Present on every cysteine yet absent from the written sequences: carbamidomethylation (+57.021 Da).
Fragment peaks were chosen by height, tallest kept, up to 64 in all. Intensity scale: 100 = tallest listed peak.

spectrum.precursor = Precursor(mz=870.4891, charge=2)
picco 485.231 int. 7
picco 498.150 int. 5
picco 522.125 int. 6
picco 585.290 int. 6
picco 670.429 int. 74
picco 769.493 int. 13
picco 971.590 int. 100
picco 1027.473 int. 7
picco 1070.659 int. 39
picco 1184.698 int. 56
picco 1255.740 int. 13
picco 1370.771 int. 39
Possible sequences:
- LAGQDANVTTVPVSVLR: 0.90
Chemical formula: C75H130N22O25
Mass error: +3.4 ppm
Matched intensity: 93%
Cleavages seen: 7 of 16
Matched peaks:
| m/z | ion |
|---|---|
| 971.59 | y9 |
| 670.43 | y6 |
| 1184.70 | y11 |
| 1370.77 | y13 |
| 1070.66 | y10 |
| 1255.74 | y12 |
| 769.49 | y7 |
| 485.23 | b5 |

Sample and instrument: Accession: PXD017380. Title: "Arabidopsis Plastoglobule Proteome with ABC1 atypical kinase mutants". Taxon: Arabidopsis thaliana. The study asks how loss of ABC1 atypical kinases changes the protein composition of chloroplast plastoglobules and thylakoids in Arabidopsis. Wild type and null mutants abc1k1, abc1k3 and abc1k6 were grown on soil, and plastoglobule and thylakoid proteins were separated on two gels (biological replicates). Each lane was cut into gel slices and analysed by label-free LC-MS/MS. Sample conditions: strain: Col-0; time: 2.5 weeks growth; medium: soil, 16 hour photoperiod. The protein sample was treated with trypsin for digestion. The instrument was Q Exactive.